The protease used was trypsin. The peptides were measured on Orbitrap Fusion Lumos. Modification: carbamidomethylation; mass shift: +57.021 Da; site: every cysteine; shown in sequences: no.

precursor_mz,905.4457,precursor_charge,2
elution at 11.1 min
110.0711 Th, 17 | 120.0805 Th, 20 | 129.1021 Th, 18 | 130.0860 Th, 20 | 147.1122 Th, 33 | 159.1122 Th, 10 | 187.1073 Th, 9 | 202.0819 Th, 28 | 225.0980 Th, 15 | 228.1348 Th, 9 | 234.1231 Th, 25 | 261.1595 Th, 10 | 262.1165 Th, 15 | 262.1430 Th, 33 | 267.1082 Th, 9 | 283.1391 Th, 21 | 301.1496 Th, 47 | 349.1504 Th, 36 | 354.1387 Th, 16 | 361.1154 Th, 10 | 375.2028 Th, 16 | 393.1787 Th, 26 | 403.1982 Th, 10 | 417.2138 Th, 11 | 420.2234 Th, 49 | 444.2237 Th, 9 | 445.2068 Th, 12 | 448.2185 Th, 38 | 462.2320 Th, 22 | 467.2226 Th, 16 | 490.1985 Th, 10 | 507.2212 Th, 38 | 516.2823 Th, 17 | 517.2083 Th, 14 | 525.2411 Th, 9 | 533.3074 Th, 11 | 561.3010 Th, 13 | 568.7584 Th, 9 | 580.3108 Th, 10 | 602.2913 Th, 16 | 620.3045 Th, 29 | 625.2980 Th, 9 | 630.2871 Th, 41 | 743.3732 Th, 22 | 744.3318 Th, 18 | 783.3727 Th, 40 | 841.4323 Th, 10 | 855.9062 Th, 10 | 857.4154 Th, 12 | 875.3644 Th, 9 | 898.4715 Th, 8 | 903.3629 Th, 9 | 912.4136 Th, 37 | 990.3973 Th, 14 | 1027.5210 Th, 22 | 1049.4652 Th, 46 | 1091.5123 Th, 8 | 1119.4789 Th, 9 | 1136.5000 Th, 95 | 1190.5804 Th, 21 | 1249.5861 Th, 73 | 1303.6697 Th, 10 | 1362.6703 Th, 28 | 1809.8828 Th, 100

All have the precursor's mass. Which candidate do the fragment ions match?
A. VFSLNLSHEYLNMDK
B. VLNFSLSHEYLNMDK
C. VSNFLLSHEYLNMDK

C = VSNFLLSHEYLNMDK. Matched b and y ion counts: 19 for A, 19 for B and 23 for C.

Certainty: high, 99%
Peak labels:
1809.8828 prec
1136.5000 y9
1249.5861 y10
420.2234 a4
301.1496 b3
1049.4652 y8
783.3727 y6
448.2185 b4
507.2212 y4
912.4136 y7
349.1504 int(SNF)
262.1430 y2
147.1122 y1
620.3045 y5
1362.6703 y11
202.0819 int(SN)
393.1787 y3
234.1231 int(NF-CO)
462.2320 int(SNFL)
1027.5210 b9
1190.5804 b10
283.1391 b3-H2O
120.0805 immonium F
130.0860 y1-NH3
129.1021 y1-H2O
110.0711 immonium H
467.2226 int(LSHE)
602.2913 y5-H2O
375.2028 int(NFL)
354.1387 int(SHE)
262.1165 int(NF)
225.0980 int(SH)
561.3010 b5
533.3074 a5
261.1595 int(FL)
1303.6697 b11
855.9062 y14^2
159.1122 a2
361.1154 int(NMD)
490.1985 y4-NH3
1119.4789 y9-NH3
525.2411 y8^2
625.2980 y10^2
187.1073 b2
228.1348 int(LN)
267.1082 int(HE)
568.7584 y9^2
898.4715 b8